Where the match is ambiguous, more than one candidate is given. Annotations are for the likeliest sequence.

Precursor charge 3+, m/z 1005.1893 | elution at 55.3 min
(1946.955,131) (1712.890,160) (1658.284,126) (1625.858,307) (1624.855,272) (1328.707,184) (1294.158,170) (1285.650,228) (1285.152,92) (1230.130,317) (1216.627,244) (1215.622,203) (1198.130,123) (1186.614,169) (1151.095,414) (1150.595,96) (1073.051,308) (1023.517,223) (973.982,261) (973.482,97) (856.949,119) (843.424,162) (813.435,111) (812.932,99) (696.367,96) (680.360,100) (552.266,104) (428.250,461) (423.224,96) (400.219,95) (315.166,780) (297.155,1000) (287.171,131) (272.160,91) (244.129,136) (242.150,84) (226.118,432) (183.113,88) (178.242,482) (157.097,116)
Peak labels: 423.224 is y3 +FEK, 552.266 is y4 +E, 680.360 is y5 +K, 843.424 is y6 +Y, 1215.622 is y10, 1328.707 is y11 +L, 1624.855 is y14 +PAQ, 812.932 is y14^2, 973.482 is y17^2 +SM[Oxidation]S, 1150.595 is y21^2, 157.097 is b1 +[Carbamyl]-I, 244.129 is b2 +S, 315.166 is b3 +A, 428.250 is b4 +L, 1285.152 is y24-NH3^2, 226.118 is b2-H2O, 297.155 is b3-H2O, 696.367 is b7-H2O, 1285.650 is b13-NH3, 287.171 is a3, 242.150 is int(LQ), 272.160 is int(SAL), 400.219 is int(SALQ), 813.435 is y14^2 isotope, 1216.627 is y10 isotope, 1625.858 is y14 isotope
Rank 1: [Carbamyl]-ISALQSAGVVVSM[Oxidation]SPAQLGTTIYKEFEK
Estimated confidence: 40%
Precursor neutral mass: 3012.546 Da

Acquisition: Organism(s): Homo sapiens. Experimental condition: material: post mortem brain cortex. The protease used was trypsin. Fragmentation by HCD; spectra measured on Orbitrap Fusion Lumos.